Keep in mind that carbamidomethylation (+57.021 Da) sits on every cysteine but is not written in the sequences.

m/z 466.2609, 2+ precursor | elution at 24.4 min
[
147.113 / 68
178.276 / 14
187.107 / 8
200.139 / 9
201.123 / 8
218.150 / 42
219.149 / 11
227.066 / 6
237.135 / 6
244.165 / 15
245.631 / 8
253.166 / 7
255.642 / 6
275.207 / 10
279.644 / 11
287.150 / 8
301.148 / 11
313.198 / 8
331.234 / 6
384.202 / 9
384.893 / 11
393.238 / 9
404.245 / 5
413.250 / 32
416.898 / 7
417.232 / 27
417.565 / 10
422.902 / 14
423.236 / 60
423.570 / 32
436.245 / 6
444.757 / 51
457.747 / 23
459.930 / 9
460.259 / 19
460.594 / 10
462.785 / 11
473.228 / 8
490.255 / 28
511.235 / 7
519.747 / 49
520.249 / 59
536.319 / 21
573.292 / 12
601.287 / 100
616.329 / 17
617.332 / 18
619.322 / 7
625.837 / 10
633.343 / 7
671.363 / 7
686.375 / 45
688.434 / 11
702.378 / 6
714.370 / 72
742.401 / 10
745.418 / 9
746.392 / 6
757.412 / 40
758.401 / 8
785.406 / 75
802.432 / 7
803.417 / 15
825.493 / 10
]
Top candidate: [Carbamyl]-LRCQLAK - fairly confident
Chemical formula: C38H70N14O11S | Bond coverage: 5 of 6 | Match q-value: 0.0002 | Protein match: Hyaluronan mediated motility receptor (HMMR, O75330) | Protein's organism: Homo sapiens | Measured neutral mass: 930.507 Da
Fragment matches: 147.11 -> y1; 200.14 -> y2-H2O; 201.12 -> y2-NH3; 218.15 -> y2; 301.15 -> b4^2+; 313.20 -> b2; 331.23 -> y3; 384.20 -> b6-H2O^2+; 457.75 -> p-NH3^2+; 473.23 -> b3; 573.29 -> a4; 601.29 -> b4; 619.32 -> y5; 686.38 -> a5; 714.37 -> b5; 757.41 -> a6; 758.40 -> y6-NH3; 785.41 -> b6

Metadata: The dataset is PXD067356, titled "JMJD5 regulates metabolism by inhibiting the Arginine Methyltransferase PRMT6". Organisms in this study: Homo sapiens and Mus musculus. Proteins were proteolysed with trypsin. Setup: Orbitrap Fusion Lumos, HCD.